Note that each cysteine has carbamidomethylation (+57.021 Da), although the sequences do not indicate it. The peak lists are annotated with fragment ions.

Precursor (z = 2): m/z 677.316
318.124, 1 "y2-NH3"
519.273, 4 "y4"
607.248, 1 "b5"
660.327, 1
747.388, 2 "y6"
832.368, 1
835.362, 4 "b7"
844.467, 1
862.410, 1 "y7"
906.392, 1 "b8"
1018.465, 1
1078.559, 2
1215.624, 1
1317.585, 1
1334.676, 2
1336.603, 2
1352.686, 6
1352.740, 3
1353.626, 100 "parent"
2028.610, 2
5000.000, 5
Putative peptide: YGRDDLDAICR
Confidence in the match: good, 90%
Chemical formula: C55H88N18O20S
Monoisotopic mass: 1352.6143 Da
Share of listed intensity explained: 79%
Bond coverage: 4 of 10
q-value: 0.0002
Neutral mass: 1352.617 Da

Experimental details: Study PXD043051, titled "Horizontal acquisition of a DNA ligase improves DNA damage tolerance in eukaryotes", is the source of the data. The sample originates from Adineta vaga. Enzymatic digestion was performed using trypsin. Tandem mass spectra were obtained on timsTOF Pro.